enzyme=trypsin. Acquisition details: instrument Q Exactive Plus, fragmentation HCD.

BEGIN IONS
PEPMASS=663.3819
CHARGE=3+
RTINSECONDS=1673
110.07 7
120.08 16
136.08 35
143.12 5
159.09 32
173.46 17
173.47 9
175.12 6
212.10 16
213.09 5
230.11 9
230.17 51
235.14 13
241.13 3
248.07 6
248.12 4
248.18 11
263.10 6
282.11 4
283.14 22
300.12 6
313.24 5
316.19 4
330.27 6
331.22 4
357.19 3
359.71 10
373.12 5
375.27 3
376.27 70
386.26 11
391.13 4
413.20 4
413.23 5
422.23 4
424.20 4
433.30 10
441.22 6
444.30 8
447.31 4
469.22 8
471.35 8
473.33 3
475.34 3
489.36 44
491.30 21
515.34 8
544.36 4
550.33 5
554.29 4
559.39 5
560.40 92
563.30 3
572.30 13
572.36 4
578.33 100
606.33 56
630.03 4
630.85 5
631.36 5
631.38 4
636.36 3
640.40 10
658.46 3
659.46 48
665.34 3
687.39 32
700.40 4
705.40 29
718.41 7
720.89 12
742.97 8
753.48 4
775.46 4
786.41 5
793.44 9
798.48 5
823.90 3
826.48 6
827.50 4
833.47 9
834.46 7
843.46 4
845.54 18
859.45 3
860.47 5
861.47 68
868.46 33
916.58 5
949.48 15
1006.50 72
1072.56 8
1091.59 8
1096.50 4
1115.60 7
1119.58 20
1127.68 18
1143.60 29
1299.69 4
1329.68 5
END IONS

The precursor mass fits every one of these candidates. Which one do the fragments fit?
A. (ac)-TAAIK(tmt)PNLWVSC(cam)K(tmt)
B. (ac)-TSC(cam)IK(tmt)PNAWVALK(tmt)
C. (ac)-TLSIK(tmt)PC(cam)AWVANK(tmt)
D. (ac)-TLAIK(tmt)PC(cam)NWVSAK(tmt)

(ac)-TSC(cam)IK(tmt)PNAWVALK(tmt), labeled B.

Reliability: secure, 99%
Fragment assignments: 376.27 = y1+, 489.36 = y2+, 560.40 = y3+, 659.46 = y4+, 845.54 = y5+, 916.58 = y6+, 1127.68 = y8+, 742.97 = y9++, 391.13 = b3+, 861.47 = b5+, 1072.56 = b7+, 1143.60 = b8+, 572.30 = b8++, 1329.68 = b9+, 665.34 = b9++, 471.35 = y2-H2O+, 213.09 = b2-H2O+, 373.12 = b3-H2O+, 843.46 = b5-H2O+, 422.23 = b5-H2O++, 563.30 = b8-H2O++, 833.47 = a5+, 1115.60 = a8+, 283.14 = int(PNA), 357.19 = int(AWV), 469.22 = int(PNAW), 631.38 = int(C(cam)IK(tmt)), 640.40 = int(K(tmt)PNA), 718.41 = int(SC(cam)IK(tmt)), 159.09 = immonium W, 230.17 = whole tag